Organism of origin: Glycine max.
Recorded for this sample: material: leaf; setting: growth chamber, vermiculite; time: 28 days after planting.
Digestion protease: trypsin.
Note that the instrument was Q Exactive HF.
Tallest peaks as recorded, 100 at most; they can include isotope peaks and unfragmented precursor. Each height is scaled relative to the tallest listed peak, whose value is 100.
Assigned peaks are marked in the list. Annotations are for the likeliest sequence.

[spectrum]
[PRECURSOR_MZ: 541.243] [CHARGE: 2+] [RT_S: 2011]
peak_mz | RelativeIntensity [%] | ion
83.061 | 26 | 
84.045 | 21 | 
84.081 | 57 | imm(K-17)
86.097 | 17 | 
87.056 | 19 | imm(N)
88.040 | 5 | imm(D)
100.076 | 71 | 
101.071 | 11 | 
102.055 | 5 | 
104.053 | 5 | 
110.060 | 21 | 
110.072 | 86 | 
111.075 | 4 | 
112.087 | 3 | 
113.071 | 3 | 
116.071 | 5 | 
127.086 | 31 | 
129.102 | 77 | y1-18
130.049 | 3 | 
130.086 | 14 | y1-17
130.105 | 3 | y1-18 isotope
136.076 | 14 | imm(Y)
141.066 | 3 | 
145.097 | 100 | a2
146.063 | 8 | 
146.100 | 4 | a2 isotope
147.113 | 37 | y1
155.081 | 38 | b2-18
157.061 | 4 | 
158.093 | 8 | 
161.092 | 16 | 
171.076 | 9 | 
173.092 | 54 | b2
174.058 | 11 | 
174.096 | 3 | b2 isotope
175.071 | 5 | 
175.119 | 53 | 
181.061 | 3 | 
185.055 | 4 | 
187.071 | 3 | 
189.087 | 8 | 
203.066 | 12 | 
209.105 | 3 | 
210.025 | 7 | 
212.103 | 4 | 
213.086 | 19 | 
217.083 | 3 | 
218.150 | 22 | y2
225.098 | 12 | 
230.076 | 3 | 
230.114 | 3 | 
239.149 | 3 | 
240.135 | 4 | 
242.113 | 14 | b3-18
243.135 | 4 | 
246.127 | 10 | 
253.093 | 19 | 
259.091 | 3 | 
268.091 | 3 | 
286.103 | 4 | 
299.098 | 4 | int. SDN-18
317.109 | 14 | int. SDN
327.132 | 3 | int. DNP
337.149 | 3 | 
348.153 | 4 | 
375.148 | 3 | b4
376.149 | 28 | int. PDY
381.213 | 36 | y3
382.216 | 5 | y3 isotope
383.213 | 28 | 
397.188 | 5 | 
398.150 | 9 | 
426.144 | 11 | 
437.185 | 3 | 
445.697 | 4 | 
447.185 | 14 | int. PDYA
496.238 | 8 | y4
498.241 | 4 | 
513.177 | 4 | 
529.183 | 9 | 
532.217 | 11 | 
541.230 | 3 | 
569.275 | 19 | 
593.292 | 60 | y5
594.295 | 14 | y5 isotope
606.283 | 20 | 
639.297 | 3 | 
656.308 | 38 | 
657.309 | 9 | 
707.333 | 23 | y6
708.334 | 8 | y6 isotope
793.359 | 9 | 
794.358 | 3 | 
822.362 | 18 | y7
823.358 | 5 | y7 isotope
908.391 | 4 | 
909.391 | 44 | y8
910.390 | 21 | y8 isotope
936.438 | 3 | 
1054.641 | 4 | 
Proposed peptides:
1. ATSDNPDYAK [99%]
Cleavages seen: 8 of 9
Measured neutral mass: 1080.471 Da
Order not shown by the fragments: A1-T2